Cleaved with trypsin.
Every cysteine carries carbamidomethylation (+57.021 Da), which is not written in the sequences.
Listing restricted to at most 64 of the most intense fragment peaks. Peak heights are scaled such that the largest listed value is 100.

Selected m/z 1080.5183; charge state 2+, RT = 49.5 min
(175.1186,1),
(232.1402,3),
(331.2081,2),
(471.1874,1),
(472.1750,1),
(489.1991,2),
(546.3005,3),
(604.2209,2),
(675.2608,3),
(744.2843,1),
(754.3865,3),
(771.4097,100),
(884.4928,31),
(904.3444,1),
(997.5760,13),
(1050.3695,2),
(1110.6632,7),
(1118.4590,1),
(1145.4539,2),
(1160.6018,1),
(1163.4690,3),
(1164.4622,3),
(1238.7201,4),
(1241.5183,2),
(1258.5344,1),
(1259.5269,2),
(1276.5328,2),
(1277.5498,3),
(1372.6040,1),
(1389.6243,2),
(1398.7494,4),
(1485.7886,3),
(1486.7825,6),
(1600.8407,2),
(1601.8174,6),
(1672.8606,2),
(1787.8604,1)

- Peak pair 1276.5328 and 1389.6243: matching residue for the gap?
  Gap: 113.0915 | Match: leucine or isoleucine (L/I) | Residue mass: 113.0841

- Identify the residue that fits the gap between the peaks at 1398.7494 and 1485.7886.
  The interval measures 87.0392 and matches serine (S), residue mass 87.0320.

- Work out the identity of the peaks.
  175.1186 = y1; 232.1402 = y2; 331.2081 = y3; 546.3005 = y5; 771.4097 = y7; 884.4928 = y8; 997.5760 = y9; 1110.6632 = y10; 1238.7201 = y11; 1398.7494 = y12; 1485.7886 = y13; 489.1991 = b5; 675.2608 = b7; 1050.3695 = b10; 1163.4690 = b11; 1276.5328 = b12; 1389.6243 = b13; 754.3865 = y7-17; 471.1874 = b5-18; 472.1750 = b5-17; 744.2843 = b8-18; 1145.4539 = b11-18; 1258.5344 = b12-18; 1259.5269 = b12-17; 1372.6040 = b13-17; 1164.4622 = b11 13C

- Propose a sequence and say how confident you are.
  1. ASTNDADSCQLIIPQSQVGR, almost certain

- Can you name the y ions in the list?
  y1, y2, y3, y5, y7, y8, y9, y10, y11, y12 and y13.

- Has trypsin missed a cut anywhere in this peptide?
  No missed sites.

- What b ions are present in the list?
  b5, b7, b10, b11, b12 and b13.

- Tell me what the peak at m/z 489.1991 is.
  m/z 489.1991, ion b5, the first 5 residues (ASTND), charge 1+.